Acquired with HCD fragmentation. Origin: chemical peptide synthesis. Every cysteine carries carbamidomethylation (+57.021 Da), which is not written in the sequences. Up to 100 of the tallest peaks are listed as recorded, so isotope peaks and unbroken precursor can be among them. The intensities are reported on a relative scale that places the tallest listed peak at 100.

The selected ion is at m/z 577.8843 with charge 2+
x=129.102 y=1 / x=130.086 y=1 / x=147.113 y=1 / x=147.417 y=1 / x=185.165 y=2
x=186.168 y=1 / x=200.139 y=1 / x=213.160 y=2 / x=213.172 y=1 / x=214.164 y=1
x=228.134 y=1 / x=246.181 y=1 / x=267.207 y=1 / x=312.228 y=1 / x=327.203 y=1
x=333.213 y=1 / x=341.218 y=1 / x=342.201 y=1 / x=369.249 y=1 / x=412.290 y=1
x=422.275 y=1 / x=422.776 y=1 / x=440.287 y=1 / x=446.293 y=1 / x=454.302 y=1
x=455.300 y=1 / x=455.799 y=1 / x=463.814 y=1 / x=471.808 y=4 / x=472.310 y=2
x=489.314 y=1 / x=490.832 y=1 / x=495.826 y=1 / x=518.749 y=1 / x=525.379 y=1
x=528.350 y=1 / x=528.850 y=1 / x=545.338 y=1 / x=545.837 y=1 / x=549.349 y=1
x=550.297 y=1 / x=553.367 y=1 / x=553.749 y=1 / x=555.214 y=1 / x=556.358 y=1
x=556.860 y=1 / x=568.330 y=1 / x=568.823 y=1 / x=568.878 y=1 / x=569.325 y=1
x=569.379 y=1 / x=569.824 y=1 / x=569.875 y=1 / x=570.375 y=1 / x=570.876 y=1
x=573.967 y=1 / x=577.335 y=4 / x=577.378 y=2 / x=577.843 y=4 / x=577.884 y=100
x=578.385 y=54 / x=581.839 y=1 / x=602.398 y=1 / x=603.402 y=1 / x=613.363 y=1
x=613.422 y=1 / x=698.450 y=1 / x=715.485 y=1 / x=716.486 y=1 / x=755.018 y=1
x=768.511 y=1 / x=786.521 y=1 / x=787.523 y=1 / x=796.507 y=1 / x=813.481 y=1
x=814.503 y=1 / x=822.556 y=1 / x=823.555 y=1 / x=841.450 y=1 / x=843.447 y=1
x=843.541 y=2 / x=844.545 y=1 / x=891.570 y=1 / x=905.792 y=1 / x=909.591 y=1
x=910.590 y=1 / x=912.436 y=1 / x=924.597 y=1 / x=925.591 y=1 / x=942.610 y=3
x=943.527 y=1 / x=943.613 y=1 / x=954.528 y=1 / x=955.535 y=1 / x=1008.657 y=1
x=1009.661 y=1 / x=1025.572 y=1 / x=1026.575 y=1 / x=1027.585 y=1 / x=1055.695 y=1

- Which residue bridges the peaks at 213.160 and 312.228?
  Delta = 99.068; match: valine (V) (residue mass 99.068).

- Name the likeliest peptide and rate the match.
  VIVGALLRSVK
Conf.: 0.99
Competing matches: none

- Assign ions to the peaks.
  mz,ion
147.11,y1
246.18,y2
333.21,y3
489.31,y4
602.40,y5
715.49,y6
786.52,y7
843.54,y8
422.28,y8^2+
942.61,y9
471.81,y9^2+
1055.70,y10
528.35,y10^2+
213.16,b2
312.23,b3
369.25,b4
440.29,b5
553.37,b6
822.56,b8
909.59,b9
455.30,b9^2+
1008.66,b10
129.10,y1-18
130.09,y1-17
698.45,y6-17
768.51,y7-18
924.60,y9-18
925.59,y9-17
891.57,b9-18
446.29,b9-18^2+
495.83,b10-18^2+
185.17,a2
412.29,a5
525.38,a6
568.88,prec-18^2+
577.88,prec^2+
228.13,internal VGA
341.22,internal IVGA
186.17,a2 isotope
214.16,b2 isotope
422.78,y8^2+ isotope
455.80,b9^2+ isotope
472.31,y9^2+ isotope
528.85,y10^2+ isotope
569.38,prec-18^2+ isotope
578.39,prec^2+ isotope
603.40,y5 isotope
716.49,y6 isotope
787.52,y7 isotope
823.56,b8 isotope
844.55,y8 isotope
910.59,b9 isotope
943.61,y9 isotope
1009.66,b10 isotope

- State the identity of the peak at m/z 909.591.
  m/z 909.591 = b9; the first 9 residues (VIVGALLRS), charge 1+.

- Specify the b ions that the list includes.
  b2, b3, b4, b5, b6, b8, b9 and b10.

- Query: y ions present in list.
  y1, y2, y3, y4, y5, y6, y7, y8, y9 and y10.

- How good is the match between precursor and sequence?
  The deviation from the calculated m/z of 577.8846 is -0.5 ppm.